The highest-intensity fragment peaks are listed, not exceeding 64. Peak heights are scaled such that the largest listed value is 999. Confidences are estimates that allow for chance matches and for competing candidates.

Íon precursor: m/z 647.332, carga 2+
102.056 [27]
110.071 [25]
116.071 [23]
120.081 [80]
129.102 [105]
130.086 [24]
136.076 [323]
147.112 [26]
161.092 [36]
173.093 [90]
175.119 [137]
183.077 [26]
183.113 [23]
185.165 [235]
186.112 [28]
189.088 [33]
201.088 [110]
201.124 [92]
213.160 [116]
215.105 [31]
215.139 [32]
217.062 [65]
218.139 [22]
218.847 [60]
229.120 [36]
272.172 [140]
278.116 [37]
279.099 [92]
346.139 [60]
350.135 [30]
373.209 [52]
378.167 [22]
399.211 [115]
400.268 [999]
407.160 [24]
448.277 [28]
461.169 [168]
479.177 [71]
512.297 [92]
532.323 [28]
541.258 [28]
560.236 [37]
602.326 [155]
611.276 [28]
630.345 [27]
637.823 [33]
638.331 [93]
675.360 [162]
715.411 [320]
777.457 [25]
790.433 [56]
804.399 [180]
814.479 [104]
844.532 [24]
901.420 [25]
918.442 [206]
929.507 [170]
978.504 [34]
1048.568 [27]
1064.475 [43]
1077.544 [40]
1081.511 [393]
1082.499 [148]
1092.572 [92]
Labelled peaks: 175.119 y1, 399.211 y3, 512.297 y4, 675.360 y5, 804.399 y6, 918.442 y7, 1081.511 y8, 541.258 y8^2, 213.160 b2, 901.420 y7-NH3, 1064.475 y8-NH3, 185.165 a2, 638.331 precursor-H2O^2, 407.160 internal YNE, 102.056 imm E, 110.071 imm H, 136.076 imm Y
First choice: IVYNEYISHR (confident, 99%)
Explained intensity: 36%
Observed mass: 1292.649 Da
Residues whose order the peaks leave open: I1-V2, S8-H9

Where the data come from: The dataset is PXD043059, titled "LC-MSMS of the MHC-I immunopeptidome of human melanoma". Sample organism: Homo sapiens. Conditions of this sample: extract: MHC class I immunoprecipitated peptides. The peptides under study were measured in the absence of a protease digestion step. Spectra were acquired on orbitrap.